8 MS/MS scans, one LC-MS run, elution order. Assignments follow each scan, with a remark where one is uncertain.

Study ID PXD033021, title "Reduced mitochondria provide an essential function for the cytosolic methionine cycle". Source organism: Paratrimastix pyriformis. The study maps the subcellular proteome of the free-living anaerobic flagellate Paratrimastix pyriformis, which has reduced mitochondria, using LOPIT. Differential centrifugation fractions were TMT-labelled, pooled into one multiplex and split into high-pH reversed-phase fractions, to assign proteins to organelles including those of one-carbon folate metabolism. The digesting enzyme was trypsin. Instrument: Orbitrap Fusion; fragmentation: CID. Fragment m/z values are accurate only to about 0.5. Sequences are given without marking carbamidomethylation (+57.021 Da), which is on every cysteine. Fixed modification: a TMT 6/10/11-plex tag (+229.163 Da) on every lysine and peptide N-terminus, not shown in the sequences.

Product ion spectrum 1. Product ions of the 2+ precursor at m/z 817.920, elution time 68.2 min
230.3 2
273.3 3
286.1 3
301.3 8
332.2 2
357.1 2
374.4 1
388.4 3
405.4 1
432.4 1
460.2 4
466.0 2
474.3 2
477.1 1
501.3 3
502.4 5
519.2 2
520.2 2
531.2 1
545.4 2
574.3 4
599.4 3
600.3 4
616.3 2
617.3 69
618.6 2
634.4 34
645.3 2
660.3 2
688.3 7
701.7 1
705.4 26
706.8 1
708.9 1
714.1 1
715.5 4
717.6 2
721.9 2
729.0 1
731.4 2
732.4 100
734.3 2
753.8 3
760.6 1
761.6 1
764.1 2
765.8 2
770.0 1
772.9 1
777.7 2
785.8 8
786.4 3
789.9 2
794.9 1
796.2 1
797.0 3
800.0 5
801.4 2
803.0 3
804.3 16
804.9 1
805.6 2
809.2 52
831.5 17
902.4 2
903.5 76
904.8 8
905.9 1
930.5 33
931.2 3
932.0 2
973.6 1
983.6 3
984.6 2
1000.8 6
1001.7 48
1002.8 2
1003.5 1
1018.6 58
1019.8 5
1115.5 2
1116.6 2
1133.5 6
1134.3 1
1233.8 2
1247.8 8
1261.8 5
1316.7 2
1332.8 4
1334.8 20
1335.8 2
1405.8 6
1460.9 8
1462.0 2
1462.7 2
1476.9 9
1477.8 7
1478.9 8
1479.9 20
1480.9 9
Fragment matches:
  273.3 a1+
  301.3 b1+
  388.4 b2+
  502.4 b3+
  599.4 b4-H2O+
  600.3 b4-NH3+
  617.3 b4+
  634.4 y5+
  705.4 y6+
  715.5 b5-NH3+
  732.4 b5+
  786.4 y7-H2O+
  804.3 y7+
  809.2 precursor-H2O++
  831.5 b6+
  903.5 y8+
  930.5 b7+
  983.6 b8-H2O+
  1001.7 b8+
  1002.8 b8+ iso1
  1018.6 y9+
  1019.8 y9+ iso1
  1133.5 y10+
  1134.3 y10+ iso1
  1247.8 y11+
  1261.8 b10+
  1316.7 y12-H2O+
  1332.8 b11+
  1334.8 y12+
  1335.8 y12+ iso1
  1460.9 b12+
  1462.0 b12+ iso1
Proposed peptides:
#1 ASNN(+0.98)DVVAPYAQR (99%)

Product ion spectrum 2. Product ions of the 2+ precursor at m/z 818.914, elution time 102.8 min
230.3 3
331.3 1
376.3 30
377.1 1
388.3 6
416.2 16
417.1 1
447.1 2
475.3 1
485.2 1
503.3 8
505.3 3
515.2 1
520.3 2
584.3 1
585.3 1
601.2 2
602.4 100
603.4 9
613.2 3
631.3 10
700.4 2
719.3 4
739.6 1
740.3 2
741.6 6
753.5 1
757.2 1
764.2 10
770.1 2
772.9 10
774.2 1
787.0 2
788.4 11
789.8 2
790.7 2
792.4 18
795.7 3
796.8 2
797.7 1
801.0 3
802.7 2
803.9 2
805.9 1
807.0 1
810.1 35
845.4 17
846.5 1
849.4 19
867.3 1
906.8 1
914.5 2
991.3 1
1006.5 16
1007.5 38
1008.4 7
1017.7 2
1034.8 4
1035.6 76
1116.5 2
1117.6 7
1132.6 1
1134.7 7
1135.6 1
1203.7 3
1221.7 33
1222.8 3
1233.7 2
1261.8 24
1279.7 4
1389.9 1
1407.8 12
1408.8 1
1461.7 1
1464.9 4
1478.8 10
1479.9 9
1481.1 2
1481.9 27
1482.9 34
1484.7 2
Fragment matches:
  376.3 y1+
  377.1 y1+ iso1
  388.3 a1+
  416.2 b1+
  417.1 b1+ iso1
  503.3 b2+
  505.3 y2+
  602.4 y3+
  603.4 y3+ iso1
  788.4 y4+
  792.4 b4+
  810.1 precursor-H2O++
  845.4 y5+
  846.5 y5+ iso1
  849.4 b5+
  1007.5 a6+
  1035.6 b6+
  1117.6 y7-NH3+
  1132.6 b7+
  1134.7 y7+
  1135.6 y7+ iso1
  1203.7 y8-H2O+
  1221.7 y8+
  1222.8 y8+ iso1
  1233.7 a8+
  1261.8 b8+
Proposed peptides:
#1 WSQ(+0.98)CGWPEK (45%)

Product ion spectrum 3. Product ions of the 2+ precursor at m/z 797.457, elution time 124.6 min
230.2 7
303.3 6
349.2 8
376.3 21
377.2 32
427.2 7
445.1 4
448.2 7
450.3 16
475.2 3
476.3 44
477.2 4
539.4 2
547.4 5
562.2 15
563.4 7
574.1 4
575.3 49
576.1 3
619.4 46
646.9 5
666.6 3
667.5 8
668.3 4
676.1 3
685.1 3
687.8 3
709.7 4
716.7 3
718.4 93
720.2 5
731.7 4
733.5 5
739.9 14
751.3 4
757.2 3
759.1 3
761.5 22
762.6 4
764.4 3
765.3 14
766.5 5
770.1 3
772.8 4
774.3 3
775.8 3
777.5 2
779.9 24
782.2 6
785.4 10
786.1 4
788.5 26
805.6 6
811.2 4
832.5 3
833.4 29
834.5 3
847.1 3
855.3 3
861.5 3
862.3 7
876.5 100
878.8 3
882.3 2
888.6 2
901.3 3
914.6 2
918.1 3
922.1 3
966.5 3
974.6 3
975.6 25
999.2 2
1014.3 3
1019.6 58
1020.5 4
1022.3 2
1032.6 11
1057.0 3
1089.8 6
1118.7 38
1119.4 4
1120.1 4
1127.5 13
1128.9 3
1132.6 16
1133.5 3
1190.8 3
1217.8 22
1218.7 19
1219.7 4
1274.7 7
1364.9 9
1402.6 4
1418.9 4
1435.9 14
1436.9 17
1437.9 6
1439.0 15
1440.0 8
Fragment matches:
  349.2 a1+
  376.3 y1+
  377.2 b1+
  448.2 a2+
  476.3 b2+
  477.2 b2+ iso1
  547.4 a3+
  562.2 y3+
  575.3 b3+
  576.1 b3+ iso1
  619.4 y4+
  718.4 y5+
  733.5 a4+
  761.5 b4+
  762.6 b4+ iso1
  788.5 precursor-H2O++
  833.4 y6+
  834.5 y6+ iso1
  876.5 b5+
  975.6 b6+
  1019.6 y7+
  1020.5 y7+ iso1
  1032.6 b7+
  1118.7 y8+
  1217.8 y9+
  1218.7 b9+
  1219.7 b9+ iso1
Proposed peptides:
#1 FVVWDVGGQ(+0.98)K (99%)

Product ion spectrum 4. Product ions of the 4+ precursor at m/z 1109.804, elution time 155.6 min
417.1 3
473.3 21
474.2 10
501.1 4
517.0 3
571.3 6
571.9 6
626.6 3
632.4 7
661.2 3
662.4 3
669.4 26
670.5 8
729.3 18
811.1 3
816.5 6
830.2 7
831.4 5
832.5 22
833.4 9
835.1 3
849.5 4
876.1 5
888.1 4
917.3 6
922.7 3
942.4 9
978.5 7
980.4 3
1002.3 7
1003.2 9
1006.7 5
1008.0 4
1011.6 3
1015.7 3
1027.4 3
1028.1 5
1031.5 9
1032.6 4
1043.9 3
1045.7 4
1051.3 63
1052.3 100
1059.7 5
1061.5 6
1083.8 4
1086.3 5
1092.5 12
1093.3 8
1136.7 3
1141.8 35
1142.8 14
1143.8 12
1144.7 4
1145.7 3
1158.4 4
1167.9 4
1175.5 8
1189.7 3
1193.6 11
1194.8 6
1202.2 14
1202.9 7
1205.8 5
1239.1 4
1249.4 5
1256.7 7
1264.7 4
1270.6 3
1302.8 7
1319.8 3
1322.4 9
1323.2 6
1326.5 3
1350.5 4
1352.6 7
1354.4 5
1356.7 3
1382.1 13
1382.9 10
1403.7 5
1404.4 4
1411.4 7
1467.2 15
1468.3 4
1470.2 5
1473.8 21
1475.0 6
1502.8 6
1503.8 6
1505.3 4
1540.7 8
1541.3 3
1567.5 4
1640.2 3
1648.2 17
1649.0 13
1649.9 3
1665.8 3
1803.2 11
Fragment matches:
  473.3 y2+
  669.4 y4+
  670.5 y4+ iso1
  832.5 y5+
  833.4 y5+ iso1
  1052.3 b17++
  1141.8 y8+
  1142.8 y8+ iso1
  1193.6 b20-H2O++
  1356.7 y10+
  1382.1 b23++
  1467.2 b25++
  1540.7 b26++
  1648.2 b28++
  1803.2 b31++
Proposed peptides:
#1 DAAGGWETFEMAN(+0.98)HQQVPGM(+15.99)EMVGIFSQPIVYPVPK (20%)
#2 DAAGGWETFEMANHQ(+0.98)QVPGM(+15.99)EMVGIFSQPIVYPVPK (15%)
#3 DAAGGWETFEMAN(+0.98)HQQVPGMEM(+15.99)VGIFSQPIVYPVPK (15%)
#4 DAAGGWETFEMANHQQ(+0.98)VPGM(+15.99)EMVGIFSQPIVYPVPK (15%)
Positional isomers that this scan does not fully resolve.

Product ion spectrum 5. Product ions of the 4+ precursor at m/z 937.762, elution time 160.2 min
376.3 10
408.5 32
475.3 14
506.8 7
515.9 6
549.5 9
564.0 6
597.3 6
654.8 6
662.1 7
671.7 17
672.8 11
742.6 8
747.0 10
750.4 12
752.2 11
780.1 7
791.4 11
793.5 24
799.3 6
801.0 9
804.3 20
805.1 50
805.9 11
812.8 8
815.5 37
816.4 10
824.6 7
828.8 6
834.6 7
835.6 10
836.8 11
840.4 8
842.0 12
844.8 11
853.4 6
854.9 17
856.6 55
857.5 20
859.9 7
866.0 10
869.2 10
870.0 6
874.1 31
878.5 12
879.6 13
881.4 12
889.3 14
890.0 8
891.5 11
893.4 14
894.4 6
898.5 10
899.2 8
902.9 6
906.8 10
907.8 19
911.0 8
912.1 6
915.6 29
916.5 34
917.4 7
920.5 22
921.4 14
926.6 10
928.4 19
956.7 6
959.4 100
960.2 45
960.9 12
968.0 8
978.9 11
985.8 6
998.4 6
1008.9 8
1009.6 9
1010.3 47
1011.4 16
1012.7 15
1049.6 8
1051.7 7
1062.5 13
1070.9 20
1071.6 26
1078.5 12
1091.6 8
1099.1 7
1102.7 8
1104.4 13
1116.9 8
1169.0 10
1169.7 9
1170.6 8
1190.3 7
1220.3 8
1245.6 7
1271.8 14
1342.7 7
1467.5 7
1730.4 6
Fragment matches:
  376.3 y1+
  408.5 y5++
  815.5 y5+
  816.4 y5+ iso1
  911.0 y15++
  959.4 y16++
  1009.6 y17++
  1070.9 b18++
  1116.9 y19++
  1169.7 b8+
  1170.6 b8+ iso1
  1245.6 y9+
  1342.7 y10+
Proposed peptides:
#1 ELAQMM(+15.99)GYTGSTTLTPLVPPAPFSPVPITQK at M+1 (50%)
#2 ELAQM(+15.99)MGYTGSTTLTPLVPPAPFSPVPITQK at M+1 (35%)
Positional isomers that this scan does not fully resolve.

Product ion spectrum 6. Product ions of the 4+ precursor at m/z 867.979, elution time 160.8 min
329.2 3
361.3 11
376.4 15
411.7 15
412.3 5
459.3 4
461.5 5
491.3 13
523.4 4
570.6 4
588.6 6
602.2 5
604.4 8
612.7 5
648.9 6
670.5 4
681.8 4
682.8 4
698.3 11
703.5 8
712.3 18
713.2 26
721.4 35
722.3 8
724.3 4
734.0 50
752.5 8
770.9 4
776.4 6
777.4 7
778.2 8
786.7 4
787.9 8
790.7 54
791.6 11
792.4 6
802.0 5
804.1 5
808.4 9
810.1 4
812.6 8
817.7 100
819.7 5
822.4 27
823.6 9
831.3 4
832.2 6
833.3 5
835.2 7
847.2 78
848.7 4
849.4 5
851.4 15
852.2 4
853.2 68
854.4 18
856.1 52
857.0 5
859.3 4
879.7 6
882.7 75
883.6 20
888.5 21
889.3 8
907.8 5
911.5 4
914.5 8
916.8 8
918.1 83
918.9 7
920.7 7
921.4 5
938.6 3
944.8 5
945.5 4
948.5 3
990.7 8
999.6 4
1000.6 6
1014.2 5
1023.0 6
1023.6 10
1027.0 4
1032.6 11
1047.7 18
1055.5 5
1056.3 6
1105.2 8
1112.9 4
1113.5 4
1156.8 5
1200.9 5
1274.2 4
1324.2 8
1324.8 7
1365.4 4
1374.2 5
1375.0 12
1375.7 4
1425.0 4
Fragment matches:
  361.3 y4++
  376.4 y1+
  411.7 y5++
  523.4 y2+
  698.3 b10++
  712.3 y10++
  721.4 y4+
  722.3 y4+ iso1
  734.0 b11++
  790.7 b12++
  817.7 y12++
  822.4 y5+
  823.6 y5+ iso1
  847.2 b13++
  853.2 y13++
  882.7 b14++
  888.5 y14++
  918.1 b15++
  999.6 b6+
  1274.2 b21++
  1374.2 b23++
Proposed peptides:
#1 LNHYEIPEAVALLAAPIPEEFVTPTM(+15.99)K at M+1 (99%)

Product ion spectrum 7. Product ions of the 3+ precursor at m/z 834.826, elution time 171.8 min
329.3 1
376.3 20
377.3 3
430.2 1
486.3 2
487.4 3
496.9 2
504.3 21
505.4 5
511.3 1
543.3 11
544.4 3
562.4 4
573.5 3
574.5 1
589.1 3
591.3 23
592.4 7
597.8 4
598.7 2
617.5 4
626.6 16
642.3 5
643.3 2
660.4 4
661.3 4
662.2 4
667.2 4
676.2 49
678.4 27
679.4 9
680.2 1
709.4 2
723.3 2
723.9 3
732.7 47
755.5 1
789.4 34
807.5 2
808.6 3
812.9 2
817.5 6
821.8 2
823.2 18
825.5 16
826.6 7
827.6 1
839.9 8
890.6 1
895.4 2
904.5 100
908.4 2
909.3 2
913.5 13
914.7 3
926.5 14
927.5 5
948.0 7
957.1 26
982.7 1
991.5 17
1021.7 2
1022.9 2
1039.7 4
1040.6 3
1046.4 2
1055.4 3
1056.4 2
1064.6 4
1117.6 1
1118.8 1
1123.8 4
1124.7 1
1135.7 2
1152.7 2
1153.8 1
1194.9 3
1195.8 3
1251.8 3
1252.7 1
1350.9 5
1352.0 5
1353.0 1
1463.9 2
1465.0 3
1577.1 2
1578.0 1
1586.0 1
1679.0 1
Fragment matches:
  376.3 y1+
  377.3 y1+ iso1
  504.3 y2+
  505.4 y2+ iso1
  543.3 b3+
  544.4 b3+ iso1
  591.3 y3+
  592.4 y3+ iso1
  597.8 b10++
  626.6 b11++ or y9++
  660.4 y4-H2O+
  676.2 b12++
  678.4 y4+
  679.4 y4+ iso1
  732.7 b13++
  789.4 b14++
  807.5 y5-H2O+
  825.5 y5+
  826.6 y5+ iso1
  839.9 b15++
  895.4 b7-H2O+
  904.5 b16-H2O++
  913.5 b7+
  914.7 b7+ iso1
  926.5 y6+
  927.5 y6+ iso1
  991.5 b18-H2O++ or b18-NH3++
  1039.7 y7+
  1040.6 y7+ iso1
  1152.7 y8+
  1153.8 y8+ iso1
  1463.9 b13+
Proposed peptides:
#1 VTLPN(+0.98)GTPLAGVLLTFSSQK (95%)

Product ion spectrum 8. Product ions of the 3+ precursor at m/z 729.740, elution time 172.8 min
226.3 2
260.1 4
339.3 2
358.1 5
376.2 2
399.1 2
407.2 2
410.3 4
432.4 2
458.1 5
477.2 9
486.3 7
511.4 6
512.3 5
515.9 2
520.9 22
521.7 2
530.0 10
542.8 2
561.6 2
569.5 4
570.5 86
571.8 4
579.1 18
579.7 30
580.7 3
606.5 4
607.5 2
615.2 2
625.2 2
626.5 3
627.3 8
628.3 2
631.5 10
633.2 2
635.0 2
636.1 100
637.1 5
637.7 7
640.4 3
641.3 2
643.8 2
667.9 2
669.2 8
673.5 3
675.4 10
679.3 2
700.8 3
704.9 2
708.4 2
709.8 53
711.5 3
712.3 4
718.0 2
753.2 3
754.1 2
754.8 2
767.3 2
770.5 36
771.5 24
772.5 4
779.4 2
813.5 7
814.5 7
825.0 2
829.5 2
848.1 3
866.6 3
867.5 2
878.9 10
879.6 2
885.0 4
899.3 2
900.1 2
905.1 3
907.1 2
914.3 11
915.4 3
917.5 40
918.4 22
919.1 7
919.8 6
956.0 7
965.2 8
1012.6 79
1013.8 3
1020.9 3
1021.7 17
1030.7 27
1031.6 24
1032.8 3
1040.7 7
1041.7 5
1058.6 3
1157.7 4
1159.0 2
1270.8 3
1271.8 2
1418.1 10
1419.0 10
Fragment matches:
  260.1 y2+
  530.0 b8++
  570.5 b9-H2O++
  579.7 b9++
  627.3 b4+
  628.3 b4+ iso1
  636.1 b10++
  673.5 y6+
  709.8 b11++
  770.5 y7+
  813.5 b5+
  878.9 b14++
  914.3 b15++ or b6+
  917.5 y8+
  918.4 y8+ iso1
  1030.7 y9+
  1058.6 b8+
  1157.7 b9+
  1270.8 b10+
  1271.8 b10+ iso1
Proposed peptides:
#1 QPTAWTGSVLFPQIATLQ (99%)